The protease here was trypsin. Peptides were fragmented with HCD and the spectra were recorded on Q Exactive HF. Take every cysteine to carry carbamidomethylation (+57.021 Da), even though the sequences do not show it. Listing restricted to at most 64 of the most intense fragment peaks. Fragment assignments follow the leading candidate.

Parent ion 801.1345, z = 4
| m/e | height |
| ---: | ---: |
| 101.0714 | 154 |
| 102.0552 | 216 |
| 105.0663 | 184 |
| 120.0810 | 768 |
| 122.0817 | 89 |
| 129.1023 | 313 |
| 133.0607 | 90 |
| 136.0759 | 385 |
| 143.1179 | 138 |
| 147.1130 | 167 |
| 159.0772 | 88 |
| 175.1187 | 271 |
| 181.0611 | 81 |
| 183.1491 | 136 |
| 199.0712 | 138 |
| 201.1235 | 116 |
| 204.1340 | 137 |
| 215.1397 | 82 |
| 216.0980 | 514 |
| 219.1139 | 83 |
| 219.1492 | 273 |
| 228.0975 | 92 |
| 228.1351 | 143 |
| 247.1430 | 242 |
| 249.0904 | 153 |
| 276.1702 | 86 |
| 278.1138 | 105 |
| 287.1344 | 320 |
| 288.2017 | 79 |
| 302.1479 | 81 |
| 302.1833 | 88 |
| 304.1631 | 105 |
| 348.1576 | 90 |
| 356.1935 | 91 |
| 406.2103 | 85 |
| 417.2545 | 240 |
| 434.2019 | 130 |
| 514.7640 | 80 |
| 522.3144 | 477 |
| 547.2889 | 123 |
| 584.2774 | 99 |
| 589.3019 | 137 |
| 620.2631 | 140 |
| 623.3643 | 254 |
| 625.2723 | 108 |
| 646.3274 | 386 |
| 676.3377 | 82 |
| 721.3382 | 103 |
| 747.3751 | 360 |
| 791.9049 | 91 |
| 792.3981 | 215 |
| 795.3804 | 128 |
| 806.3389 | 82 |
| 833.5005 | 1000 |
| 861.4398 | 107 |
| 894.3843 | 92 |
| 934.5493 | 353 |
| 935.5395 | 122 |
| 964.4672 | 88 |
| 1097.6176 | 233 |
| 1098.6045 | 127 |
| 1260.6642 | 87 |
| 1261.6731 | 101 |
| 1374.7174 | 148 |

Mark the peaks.
y(1)	175.12
y(2)	288.20
y(4)	522.31
y(5)	623.36
y(7)	833.50
y(7)^2	417.25
y(8)	934.55
y(9)	1097.62
y(10)	1260.66
y(11)	1374.72
y(14)^2	861.44
b(2)	216.10
b(3)	287.13
b(4)	434.20
b(5)	547.29
b(6)	676.34
b(2)-NH3	199.07
b(7)-NH3	806.34
a(4)	406.21
internal AS	159.08
internal VT	201.12
internal IT	215.14
internal AF	219.11
internal TM[Oxidation]	249.09
internal NY	278.11
internal VTM[Oxidation]	348.16
immonium Q	101.07
immonium E	102.06
immonium F	120.08
immonium Y	136.08
y(10) iso1	1261.67

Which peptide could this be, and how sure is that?
  SQAFLEM[Oxidation]ASEEAAVTM[Oxidation]VNYYTPITPHLR	0.99

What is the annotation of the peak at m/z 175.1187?
The peak at m/z 175.1187 belongs to y(1), i.e. the last residue (R), charge 1+.